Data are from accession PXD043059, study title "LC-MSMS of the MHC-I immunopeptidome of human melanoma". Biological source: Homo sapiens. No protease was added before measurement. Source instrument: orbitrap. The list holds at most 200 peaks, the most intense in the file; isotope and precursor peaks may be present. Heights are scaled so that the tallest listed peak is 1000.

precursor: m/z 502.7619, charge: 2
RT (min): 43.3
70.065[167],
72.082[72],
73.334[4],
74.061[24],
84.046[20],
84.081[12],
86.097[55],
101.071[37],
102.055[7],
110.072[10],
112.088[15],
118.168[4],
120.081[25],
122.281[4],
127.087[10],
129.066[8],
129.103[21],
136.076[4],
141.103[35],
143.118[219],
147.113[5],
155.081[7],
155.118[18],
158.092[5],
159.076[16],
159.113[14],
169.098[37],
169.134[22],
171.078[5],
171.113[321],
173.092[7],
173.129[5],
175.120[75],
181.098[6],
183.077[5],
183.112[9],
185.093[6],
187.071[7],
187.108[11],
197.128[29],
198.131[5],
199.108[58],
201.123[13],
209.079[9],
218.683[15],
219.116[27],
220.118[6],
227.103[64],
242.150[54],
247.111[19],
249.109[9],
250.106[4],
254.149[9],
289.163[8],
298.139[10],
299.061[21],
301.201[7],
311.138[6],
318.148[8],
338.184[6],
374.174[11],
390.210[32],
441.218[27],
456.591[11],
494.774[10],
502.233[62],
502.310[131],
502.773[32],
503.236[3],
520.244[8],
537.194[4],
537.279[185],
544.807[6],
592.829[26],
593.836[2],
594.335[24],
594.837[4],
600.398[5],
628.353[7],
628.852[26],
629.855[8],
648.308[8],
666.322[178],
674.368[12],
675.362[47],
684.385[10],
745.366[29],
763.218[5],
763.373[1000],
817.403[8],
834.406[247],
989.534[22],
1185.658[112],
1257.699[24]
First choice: AVAPEFTNR
Reliability: secure, 99%
Mods: none
Theoretical neutral mass: 1003.5087 Da
Mass error: +0.6 ppm
Matched intensity: 72%
Protein: Large ribosomal subunit protein uL18m (MRPL18, Q9H0U6)
Position in protein: 43-51
Organism: Homo sapiens
Precursor neutral mass: 1003.509 Da
Residues the ladder does not order: A1-V2
Fragment ions:
y6	763.373
b2	171.113
y7	834.406
a2	143.118
y4	537.279
y5	666.322
P immonium	70.065
y1	175.120
V immonium	72.082
int(PE)	227.103
int(PE-CO)	199.108
b3	242.150
int(AP)	169.098
int(AP-CO)	141.103
y3	390.210
y6-H2O	745.366
F immonium	120.081
T immonium	74.061
E-H2O immonium	84.046
R-NH3 immonium	112.088
int(PEF)	374.174
int(APE)	298.139
y5-H2O	648.308
y2	289.163
E immonium	102.055
y1-NH3	158.092